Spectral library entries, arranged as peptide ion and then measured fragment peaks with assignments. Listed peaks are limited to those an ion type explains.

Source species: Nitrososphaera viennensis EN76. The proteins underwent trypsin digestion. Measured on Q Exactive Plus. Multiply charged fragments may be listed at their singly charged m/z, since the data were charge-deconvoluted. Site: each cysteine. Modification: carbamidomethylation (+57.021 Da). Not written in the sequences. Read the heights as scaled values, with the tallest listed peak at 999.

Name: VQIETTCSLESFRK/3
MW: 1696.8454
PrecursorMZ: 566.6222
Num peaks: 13
129.102 165 y1-H2O
133.043 147 imm C(cam)
147.112 92 y1
211.107 462 b2-NH3
215.140 195 int IE-CO
228.134 999 b2
243.133 338 int IE
537.314 87 y4
614.799 87 y10^2
666.355 370 y5
779.440 126 y6
866.471 547 y7
1228.594 88 y10
ID confidence: 99%

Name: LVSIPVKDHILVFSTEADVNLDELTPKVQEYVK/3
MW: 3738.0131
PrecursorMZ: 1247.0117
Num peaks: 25
282.181 420 b3-H2O
300.191 527 b3
325.222 53 int PVK
327.202 50 int VNL
385.280 92 a4
395.265 211 b4-H2O
409.243 77 y3
413.276 48 b4
666.342 146 y5
745.389 61 int PKVQEY
765.413 46 y6
990.563 999 y8
1091.618 512 y9
1102.658 105 b10
1204.697 195 y10
1215.744 125 b11
1314.822 74 b12
1333.740 175 y11
1448.771 113 y12
1461.874 66 b13
1561.837 205 y13
1675.894 393 y14
1774.967 132 y15
1965.067 315 b18
3326.750 417 y29
ID confidence: 99%

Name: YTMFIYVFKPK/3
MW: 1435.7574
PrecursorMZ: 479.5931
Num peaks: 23
104.053 40 imm M
120.081 340 imm F
129.102 243 y1-H2O
136.076 999 imm Y
205.101 100 int TM-CO
226.155 37 y2-H2O
233.095 84 int TM
235.144 54 int YV-CO
237.123 141 a2
244.165 266 y2
247.108 17 b2-H2O
251.121 146 int MF-CO
263.138 31 int YV
265.117 25 b2
276.171 122 int FK
279.117 109 int MF
372.262 20 y3
378.148 34 b3-H2O
396.159 32 b3
519.329 128 y4
618.398 78 y5
781.453 112 y6
894.548 18 y7
ID confidence: 99%